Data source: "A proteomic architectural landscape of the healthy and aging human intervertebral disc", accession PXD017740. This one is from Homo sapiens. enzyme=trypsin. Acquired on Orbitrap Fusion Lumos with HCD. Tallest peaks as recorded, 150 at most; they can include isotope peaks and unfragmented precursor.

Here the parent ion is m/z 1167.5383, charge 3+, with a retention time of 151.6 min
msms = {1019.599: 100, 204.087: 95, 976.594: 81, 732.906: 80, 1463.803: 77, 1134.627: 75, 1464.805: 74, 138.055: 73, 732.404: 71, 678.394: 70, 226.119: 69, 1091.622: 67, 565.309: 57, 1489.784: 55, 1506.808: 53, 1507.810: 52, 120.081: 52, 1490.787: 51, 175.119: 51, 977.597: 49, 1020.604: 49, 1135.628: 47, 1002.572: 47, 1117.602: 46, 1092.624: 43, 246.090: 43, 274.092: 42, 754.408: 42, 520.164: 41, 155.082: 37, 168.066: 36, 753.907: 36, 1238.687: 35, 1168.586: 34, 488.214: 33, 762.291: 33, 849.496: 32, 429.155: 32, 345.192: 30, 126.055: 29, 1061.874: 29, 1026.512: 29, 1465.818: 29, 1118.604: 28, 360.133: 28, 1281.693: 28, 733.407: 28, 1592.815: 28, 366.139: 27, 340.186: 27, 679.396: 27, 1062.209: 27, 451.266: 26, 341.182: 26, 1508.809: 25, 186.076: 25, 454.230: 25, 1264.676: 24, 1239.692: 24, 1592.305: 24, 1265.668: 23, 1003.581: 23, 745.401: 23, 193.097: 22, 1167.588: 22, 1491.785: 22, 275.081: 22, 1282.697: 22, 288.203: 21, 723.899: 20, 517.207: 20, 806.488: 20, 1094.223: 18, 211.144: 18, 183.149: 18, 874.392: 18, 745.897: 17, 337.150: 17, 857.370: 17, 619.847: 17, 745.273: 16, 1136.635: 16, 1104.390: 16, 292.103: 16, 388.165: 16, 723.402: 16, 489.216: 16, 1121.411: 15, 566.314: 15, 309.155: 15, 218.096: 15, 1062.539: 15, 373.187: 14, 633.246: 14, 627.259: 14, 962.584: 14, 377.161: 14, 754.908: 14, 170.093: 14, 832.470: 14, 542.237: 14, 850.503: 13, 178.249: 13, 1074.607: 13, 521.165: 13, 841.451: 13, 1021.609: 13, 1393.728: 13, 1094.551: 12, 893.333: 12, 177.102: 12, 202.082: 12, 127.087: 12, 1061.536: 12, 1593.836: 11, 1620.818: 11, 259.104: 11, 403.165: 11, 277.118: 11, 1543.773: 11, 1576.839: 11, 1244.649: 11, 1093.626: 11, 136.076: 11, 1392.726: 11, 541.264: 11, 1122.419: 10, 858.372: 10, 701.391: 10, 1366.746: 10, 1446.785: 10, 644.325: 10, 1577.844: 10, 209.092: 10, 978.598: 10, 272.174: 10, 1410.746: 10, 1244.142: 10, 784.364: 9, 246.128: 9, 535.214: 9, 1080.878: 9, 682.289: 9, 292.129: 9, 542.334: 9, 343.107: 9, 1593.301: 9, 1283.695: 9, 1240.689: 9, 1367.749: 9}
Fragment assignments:
  1019.60 y8
  1134.63 y9
  678.39 y5
  226.12 int. PGA
  565.31 y4
  1489.78 y13-NH3
  1506.81 y13
  1507.81 y13 iso1
  120.08 immonium F
  1490.79 y13-NH3 iso1
  175.12 y1
  1020.60 y8 iso1
  1135.63 y9 iso1
  1002.57 y8-NH3
  1117.60 y9-NH3
  246.09 b2
  754.41 y13^2 iso1
  520.16 b4
  753.91 y13^2
  488.21 int. PGAFD
  762.29 b6
  849.50 y6
  1118.60 y9-NH3 iso1
  360.13 b3
  1281.69 y10
  340.19 int. PLE
  679.40 y5 iso1
  451.27 y3
  1508.81 y13 iso2
  454.23 int. NPLE
  1264.68 y10-NH3
  1003.58 y8-NH3 iso1
  745.40 y13-NH3^2
  1491.79 y13-NH3 iso2
  1282.70 y10 iso1
  288.20 y2
  517.21 int. NC(cam)IE
  745.90 y13-NH3^2 iso1
  1136.64 y9 iso2
  1104.39 b10-NH3
  388.17 int. NC(cam)I
  489.22 int. PGAFD iso1
  1121.41 b10
  566.31 y4 iso1
  218.10 a2
  373.19 int. PGAF
  633.25 b5
  962.58 y7
  754.91 y13^2 iso2
  832.47 y6-NH3
  850.50 y6 iso1
  521.17 b4 iso1
  1021.61 y8 iso2
  1393.73 y12-NH3 iso1
  893.33 b7
  259.10 int. NSG
  403.17 int. C(cam)IE
  136.08 immonium Y
  1392.73 y12-NH3
  541.26 int. PLENS
  1122.42 b10 iso1
  292.13 int. SGF
  343.11 b3-NH3
  1283.70 y10 iso2
Candidate sequences: {"NMNC(cam)IEMGGNPLENSGFEPGAFDGLK(carb)LNYLR": "90%"}
Formula: C150H230N42O49S3
Monoisotopic mass: 3499.5959 Da
Mass error: -0.8 ppm
Protein's organism: Homo sapiens